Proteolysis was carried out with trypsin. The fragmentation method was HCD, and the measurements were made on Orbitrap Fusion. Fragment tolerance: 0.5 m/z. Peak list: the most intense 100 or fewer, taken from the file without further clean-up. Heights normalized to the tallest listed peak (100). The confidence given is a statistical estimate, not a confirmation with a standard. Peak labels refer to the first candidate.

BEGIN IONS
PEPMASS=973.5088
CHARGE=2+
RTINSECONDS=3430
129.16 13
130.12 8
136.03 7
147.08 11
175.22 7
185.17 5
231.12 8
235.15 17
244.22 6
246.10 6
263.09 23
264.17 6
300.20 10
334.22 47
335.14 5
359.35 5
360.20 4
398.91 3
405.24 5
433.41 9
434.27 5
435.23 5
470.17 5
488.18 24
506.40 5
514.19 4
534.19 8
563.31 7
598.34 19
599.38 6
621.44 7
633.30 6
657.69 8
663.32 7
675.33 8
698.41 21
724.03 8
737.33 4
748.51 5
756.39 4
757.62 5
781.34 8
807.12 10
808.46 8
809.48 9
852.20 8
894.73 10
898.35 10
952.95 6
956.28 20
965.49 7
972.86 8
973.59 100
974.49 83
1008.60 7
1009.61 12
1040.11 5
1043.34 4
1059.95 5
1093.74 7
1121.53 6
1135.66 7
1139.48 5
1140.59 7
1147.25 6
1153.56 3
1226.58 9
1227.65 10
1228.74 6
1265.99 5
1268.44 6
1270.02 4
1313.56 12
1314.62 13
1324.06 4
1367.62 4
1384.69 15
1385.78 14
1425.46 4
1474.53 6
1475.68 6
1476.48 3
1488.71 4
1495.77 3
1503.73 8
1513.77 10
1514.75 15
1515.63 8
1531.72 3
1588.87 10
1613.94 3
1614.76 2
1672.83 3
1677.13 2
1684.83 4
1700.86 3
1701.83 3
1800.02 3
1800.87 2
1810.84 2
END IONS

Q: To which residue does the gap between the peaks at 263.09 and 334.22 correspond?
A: Between the peaks lies a gap of 71.13, matching alanine (A), for which the residue mass is 71.04.

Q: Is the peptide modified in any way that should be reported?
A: Nope.

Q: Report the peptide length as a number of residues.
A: Residue count: 18.

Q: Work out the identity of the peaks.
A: 129.16 -> y1-H2O, 136.03 -> imm(Y), 147.08 -> y1, 235.15 -> a2, 246.10 -> y2, 263.09 -> b2, 334.22 -> b3, 359.35 -> y3, 405.24 -> a4, 433.41 -> b4, 534.19 -> a5, 633.30 -> b6, 757.62 -> y14++, 807.12 -> y15++ or b8, 809.48 -> y7, 1008.60 -> y9, 1009.61 -> b10, 1121.53 -> y10-H2O, 1139.48 -> y10, 1226.58 -> y11, 1313.56 -> y12, 1367.62 -> y13-NH3, 1384.69 -> y13, 1385.78 -> y13 M+1, 1474.53 -> b14, 1475.68 -> b14 M+1, 1495.77 -> y14-H2O, 1513.77 -> y14, 1672.83 -> a16, 1700.86 -> b16, 1701.83 -> b16 M+1, 1800.02 -> b17, 1800.87 -> b17 M+1

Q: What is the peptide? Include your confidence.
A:
1) VYAVEASSMAQHAELLVK 99%

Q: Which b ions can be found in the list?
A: b2, b3, b4, b6, b10, b14, b16 and b17.

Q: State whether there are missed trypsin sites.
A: Zero missed sites.

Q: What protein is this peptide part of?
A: Histone-arginine methyltransferase CARM1 (carm1, Q5XK84), residues 181 to 198; the same sequence is also encoded elsewhere (other genes: 4).

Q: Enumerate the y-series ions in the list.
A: y1, y2, y3, y7, y9, y10, y11, y12, y13 and y14.